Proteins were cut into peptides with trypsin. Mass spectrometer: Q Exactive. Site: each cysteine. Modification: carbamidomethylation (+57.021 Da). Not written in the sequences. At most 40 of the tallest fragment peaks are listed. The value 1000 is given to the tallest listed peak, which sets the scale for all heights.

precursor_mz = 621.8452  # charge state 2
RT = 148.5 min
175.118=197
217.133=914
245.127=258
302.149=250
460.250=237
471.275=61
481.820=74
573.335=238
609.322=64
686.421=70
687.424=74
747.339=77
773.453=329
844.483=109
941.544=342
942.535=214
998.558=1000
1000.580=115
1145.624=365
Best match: PFGPASLLGVER [high, 99%]
Chemical formula: C57H91N15O16 | Precursor mass error: -0.8 ppm | Matched intensity: 88% | Backbone bonds with an ion: 9 of 11 | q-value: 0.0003 | Order not shown by the fragments: G9-E11
Fragment matches: 175.118 y1, 460.250 y4, 573.335 y5, 686.421 y6, 773.453 y7, 844.483 y8, 941.544 y9, 471.275 y9²⁺, 998.558 y10, 1145.624 y11, 245.127 b2, 302.149 b3, 217.133 a2